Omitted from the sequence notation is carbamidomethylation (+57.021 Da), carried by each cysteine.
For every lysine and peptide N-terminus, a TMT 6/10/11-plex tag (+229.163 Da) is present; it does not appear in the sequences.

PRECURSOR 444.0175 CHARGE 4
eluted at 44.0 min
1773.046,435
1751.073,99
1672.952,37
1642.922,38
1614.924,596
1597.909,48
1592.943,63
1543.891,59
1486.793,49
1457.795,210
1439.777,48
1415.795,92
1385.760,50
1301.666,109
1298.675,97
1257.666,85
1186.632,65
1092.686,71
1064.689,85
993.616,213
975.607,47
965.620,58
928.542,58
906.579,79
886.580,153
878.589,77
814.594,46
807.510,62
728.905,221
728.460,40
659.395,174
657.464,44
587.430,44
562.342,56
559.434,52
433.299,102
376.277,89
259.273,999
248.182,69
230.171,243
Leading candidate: KYGVSVPEGK plus a sodium ion in place of a proton (+21.982 Da), site not determined, fairly high, 90%
Assignments: 230.171 -> cleaved tag; 376.277 -> y1; 433.299 -> y2; 559.434 -> a1; 587.430 -> b1; 807.510 -> b3; 878.589 -> a4; 906.579 -> b4; 965.620 -> a5; 975.607 -> b5-H2O; 993.616 -> b5; 1064.689 -> a6; 1092.686 -> b6; 1186.632 -> y9; 1773.046 -> parent

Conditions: Sampled organism(s): Bacillus subtilis PY79. The sample: strain: PY79; material: mature spores; extract: high pH reversed-phase peptide fraction; fraction: 6. For digestion, trypsin was used. What were the spectra measured on? Orbitrap Fusion.